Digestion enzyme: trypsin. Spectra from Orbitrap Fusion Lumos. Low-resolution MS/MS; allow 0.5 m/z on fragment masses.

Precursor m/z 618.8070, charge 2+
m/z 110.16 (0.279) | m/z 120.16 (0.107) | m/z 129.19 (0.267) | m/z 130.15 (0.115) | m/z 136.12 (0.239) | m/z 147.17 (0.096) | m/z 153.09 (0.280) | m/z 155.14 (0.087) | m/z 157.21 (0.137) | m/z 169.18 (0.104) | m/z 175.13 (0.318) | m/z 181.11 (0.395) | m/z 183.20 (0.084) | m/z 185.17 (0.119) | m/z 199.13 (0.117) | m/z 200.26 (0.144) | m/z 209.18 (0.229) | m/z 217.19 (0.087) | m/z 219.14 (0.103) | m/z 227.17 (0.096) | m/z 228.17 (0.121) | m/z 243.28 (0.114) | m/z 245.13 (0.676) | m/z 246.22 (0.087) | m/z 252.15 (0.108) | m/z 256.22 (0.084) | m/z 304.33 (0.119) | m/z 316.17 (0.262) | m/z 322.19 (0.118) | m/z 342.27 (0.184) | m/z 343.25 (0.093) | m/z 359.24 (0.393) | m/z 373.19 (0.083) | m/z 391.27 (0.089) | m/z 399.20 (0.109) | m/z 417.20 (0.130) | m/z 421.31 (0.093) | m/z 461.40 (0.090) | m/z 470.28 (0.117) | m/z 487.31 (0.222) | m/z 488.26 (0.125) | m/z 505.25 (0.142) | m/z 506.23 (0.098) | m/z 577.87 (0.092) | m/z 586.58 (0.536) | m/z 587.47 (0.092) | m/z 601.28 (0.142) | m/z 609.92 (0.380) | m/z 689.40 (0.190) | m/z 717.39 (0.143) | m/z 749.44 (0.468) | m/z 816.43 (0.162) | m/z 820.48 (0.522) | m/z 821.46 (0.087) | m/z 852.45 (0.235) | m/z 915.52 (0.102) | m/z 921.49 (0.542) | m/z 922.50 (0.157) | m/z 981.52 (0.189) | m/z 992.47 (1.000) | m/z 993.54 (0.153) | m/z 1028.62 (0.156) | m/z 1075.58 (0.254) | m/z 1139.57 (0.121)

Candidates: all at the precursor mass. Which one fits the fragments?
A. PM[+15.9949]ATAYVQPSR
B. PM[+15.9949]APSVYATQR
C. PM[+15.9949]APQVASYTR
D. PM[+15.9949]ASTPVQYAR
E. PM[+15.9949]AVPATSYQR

The answer is A. Compare the matched b and y ions: 14 for A, 7 for B, 7 for C, 9 for D and 7 for E.

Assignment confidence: 0.99
Ion assignments:
imm(Y): 136.12
y1-H2O: 157.21
y1: 175.13
a2: 217.19
b2-H2O: 227.17
b2: 245.13
b3: 316.17
y3: 359.24
b4-H2O: 399.20
b4: 417.20
y8 2+: 461.40
b5-H2O or y4-NH3: 470.28
y4: 487.31
y5: 586.58
y5 iso1: 587.47
precursor-H2O 2+: 609.92
y6: 749.44
y7: 820.48
y7 iso1: 821.46
y8: 921.49
y8 iso1: 922.50
y9: 992.47
y9 iso1: 993.54
y10: 1139.57